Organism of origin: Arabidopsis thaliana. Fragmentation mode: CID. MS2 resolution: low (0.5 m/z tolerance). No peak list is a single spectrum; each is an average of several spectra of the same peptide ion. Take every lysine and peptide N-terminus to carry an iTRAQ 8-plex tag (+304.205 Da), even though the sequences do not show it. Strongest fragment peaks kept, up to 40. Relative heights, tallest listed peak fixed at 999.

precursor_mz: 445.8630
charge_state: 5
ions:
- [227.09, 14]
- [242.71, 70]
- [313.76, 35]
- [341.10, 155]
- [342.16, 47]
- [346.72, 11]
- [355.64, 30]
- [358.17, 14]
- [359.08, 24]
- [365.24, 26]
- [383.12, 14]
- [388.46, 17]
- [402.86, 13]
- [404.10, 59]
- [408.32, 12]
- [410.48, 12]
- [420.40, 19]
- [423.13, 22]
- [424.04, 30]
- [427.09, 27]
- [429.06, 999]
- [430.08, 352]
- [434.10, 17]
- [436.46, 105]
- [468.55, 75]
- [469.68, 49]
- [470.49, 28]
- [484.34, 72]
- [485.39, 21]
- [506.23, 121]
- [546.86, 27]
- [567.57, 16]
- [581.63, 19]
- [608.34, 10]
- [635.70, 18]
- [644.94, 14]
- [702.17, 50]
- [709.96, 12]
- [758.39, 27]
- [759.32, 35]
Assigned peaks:
484.34,y4
242.71,y4^2
546.86,b7^2
702.17,b10^2
506.23,b11^3
485.39,y4 13C
Candidates:
1. HHLFVPGPVNIPEPVIR: 0.95
PTMs: only the fixed ones; Elemental formula: C98[13C]7H165N28[15N]O24; Cleavages seen: 4 of 16; From protein: Serine--glyoxylate aminotransferase (AGT1, Q56YA5); Protein positions: 10-26; Species: Arabidopsis thaliana